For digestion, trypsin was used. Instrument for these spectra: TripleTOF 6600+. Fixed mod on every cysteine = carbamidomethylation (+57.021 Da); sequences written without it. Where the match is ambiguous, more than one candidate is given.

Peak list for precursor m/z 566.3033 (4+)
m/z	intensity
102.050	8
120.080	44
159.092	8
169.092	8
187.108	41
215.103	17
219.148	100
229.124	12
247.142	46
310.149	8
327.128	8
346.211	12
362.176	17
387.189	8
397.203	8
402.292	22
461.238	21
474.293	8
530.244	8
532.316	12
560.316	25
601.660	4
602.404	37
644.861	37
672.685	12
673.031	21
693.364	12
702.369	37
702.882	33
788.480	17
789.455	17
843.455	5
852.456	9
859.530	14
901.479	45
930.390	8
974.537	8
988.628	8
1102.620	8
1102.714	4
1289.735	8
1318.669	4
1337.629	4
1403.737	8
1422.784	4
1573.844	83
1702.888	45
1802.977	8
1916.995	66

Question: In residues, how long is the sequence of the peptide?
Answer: 19 residues long.

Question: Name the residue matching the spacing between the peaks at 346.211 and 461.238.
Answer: Subtraction gives 115.027, which matches the residue mass of aspartate (D) (115.027).

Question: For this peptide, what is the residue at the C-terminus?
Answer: Lysine (K).

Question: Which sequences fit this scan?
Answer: VFVDVEGLDWDKAWSIVRK, very high, 99%

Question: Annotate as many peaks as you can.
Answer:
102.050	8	none
120.080	44	Imm-F
159.092	8	Imm-W
169.092	8	none
187.108	41	int. VD-CO
215.103	17	int. VD
219.148	100	a2
229.124	12	none
247.142	46	b2
310.149	8	none
327.128	8	none
346.211	12	b3
362.176	17	none
387.189	8	none
397.203	8	none
402.292	22	none
461.238	21	b4
474.293	8	none
530.244	8	none
532.316	12	none
560.316	25	b5
601.660	4	none
602.404	37	y5
644.861	37	y10++
672.685	12	y17+++
673.031	21	none
693.364	12	y11-H2O++
702.369	37	y11++
702.882	33	none
788.480	17	y6
789.455	17	none
843.455	5	none
852.456	9	none
859.530	14	y7
901.479	45	y15++
930.390	8	none
974.537	8	none
988.628	8	none
1102.620	8	y9
1102.714	4	none
1289.735	8	none
1318.669	4	none
1337.629	4	none
1403.737	8	y11
1422.784	4	none
1573.844	83	y13
1702.888	45	y14
1802.977	8	none
1916.995	66	y16

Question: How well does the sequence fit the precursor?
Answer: The expected m/z is 566.3034, making the error -0.2 ppm.

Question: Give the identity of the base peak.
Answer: You are looking at a2 at m/z 219.148, which corresponds to the first 2 residues (VF), charge 1+, minus CO.

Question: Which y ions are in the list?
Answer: y5, y6, y7, y9, y10, y11, y13, y14, y15, y16 and y17.

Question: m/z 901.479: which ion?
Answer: Peak m/z 901.479 -> y15++: the last 15 residues (VEGLDWDKAWSIVRK), charge 2+.